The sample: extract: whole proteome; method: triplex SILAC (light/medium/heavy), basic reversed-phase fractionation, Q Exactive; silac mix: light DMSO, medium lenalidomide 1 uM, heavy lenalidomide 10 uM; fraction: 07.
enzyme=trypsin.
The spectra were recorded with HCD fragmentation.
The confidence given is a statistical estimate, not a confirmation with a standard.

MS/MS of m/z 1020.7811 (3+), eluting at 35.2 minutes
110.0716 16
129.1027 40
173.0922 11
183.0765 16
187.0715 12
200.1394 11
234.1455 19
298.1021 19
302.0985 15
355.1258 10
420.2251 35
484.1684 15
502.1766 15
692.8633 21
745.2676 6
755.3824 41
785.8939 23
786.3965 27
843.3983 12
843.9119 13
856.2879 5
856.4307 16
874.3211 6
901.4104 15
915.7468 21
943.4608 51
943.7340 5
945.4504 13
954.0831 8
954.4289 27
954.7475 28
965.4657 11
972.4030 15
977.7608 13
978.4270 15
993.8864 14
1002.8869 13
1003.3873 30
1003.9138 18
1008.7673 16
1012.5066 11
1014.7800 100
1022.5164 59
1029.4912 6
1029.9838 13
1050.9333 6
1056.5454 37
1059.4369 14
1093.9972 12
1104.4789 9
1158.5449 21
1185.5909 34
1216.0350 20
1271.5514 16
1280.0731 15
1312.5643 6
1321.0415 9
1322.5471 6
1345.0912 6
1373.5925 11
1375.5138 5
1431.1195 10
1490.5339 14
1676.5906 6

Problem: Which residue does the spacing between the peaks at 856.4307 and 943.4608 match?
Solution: Difference 87.0301, in line with serine (S) (residue mass 87.0320).

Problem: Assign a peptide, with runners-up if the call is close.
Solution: EADGEQDEEEKDDGEAKEISTPTHWSK, 0.99

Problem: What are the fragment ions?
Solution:
| m/z | ion |
|---|---|
| 234.1455 | y2 |
| 420.2251 | y3 |
| 755.3824 | y6 |
| 856.4307 | y7 |
| 943.4608 | y8 |
| 1056.5454 | y9 |
| 1185.5909 | y10 |
| 692.8633 | y12++ |
| 785.8939 | y14++ |
| 843.3983 | y15++ |
| 1029.4912 | y18++ |
| 1093.9972 | y19++ |
| 1158.5449 | y20++ |
| 1216.0350 | y21++ |
| 1280.0731 | y22++ |
| 915.7468 | y24+++ |
| 954.0831 | y25+++ |
| 977.7608 | y26+++ |
| 502.1766 | b5 |
| 745.2676 | b7 |
| 874.3211 | b8 |
| 1375.5138 | b12 |
| 1490.5339 | b13 |
| 1676.5906 | b15 |
| 1002.8869 | b18++ |
| 1059.4369 | b19++ |
| 1321.0415 | b24++ |
| 129.1027 | y1-H2O |
| 1271.5514 | y22-NH3++ |
| 183.0765 | b2-H2O |
| 298.1021 | b3-H2O |
| 355.1258 | b4-H2O |
| 484.1684 | b5-H2O |
| 856.2879 | b8-H2O |
| 993.8864 | b18-H2O++ |
| 1050.9333 | b19-NH3++ |
| 1312.5643 | b24-NH3++ |
| 173.0922 | a2 |
| 1014.7800 | precursor-H2O+++ |
| 187.0715 | internal-AD |
| 200.1394 | internal-AK |
| 302.0985 | internal-DGE |
| 110.0716 | imm(H) |
| 786.3965 | y14++ isotope |
| 1003.3873 | b18++ isotope |
| 1029.9838 | y18++ isotope |